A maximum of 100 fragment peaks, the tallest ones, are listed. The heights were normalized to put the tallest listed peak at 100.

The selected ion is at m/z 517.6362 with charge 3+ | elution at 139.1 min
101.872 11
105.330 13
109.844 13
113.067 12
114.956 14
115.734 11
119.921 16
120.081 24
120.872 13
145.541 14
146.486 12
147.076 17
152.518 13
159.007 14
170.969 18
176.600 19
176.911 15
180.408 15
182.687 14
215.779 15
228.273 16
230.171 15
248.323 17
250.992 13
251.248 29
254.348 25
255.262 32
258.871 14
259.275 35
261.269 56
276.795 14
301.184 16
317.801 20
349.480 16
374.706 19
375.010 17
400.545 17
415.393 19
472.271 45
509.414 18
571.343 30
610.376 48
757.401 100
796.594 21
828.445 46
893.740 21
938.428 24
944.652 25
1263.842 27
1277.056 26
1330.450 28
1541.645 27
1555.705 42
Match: [TMT6plex]-QNVADALFSK[TMT6plex], high
Formula: C64[13C]8H117N15[15N]2O20
Mass error: -0.1 ppm
Backbone bonds with an ion: 5 of 9
Protein: cAMP-dependent protein kinase type II regulatory subunit (MGAL_10B090959, A0A8B6D8K5)
Taxon: Mytilus galloprovincialis
Precursor neutral mass: 1549.887 Da
Residues the ladder does not order: Q1-N2, A4-D5, F8-K10
Fragment matches: 120.081 = F immonium; 230.171 = cleaved tag; 472.271 = b(2); 571.343 = b(3); 610.376 = y(3); 757.401 = b(5); 828.445 = b(6)

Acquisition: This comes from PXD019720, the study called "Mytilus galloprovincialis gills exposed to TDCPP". Organism of origin: Mytilus galloprovincialis. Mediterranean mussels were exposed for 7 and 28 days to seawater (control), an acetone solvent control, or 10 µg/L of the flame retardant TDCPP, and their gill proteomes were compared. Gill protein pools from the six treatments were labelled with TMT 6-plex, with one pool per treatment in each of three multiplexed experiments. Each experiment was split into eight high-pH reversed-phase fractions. Sample details: run type: fraction series; material: gills; mixed conditions: control, solvent control (acetone) and TDCPP 10 µg/L at 7 and 28 days; extract: high pH reversed-phase peptide fraction; fraction: fraction 6. The protease used was trypsin. Instrument = LTQ Orbitrap Elite.